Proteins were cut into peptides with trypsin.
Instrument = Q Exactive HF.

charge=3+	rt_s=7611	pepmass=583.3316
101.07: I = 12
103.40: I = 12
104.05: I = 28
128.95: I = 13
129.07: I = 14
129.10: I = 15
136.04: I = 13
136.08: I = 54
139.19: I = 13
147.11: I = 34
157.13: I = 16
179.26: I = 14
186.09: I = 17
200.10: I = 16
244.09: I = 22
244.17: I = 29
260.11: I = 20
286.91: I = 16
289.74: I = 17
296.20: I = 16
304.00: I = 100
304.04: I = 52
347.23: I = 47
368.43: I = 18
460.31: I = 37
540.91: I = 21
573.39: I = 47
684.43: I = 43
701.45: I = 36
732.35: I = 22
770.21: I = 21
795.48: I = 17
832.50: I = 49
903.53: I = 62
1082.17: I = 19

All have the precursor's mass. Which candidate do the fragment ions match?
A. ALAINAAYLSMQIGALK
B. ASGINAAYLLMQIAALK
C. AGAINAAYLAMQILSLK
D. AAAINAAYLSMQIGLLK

C fits best. b and y ions that find a matching peak: 1 for A, 1 for B, 10 for C and 1 for D.

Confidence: very strong
Assigned peaks: y1 147.11 | y3 347.23 | y4 460.31 | y5 573.39 | y6 701.45 | y7 832.50 | y8 903.53 | b2 129.07 | b3 200.10 | b8 732.35 | y1-18 129.10 | y6-17 684.43 | a2 101.07 | int NA 186.09 | int MQ 260.11 | Imm-M 104.05 | Imm-Y 136.08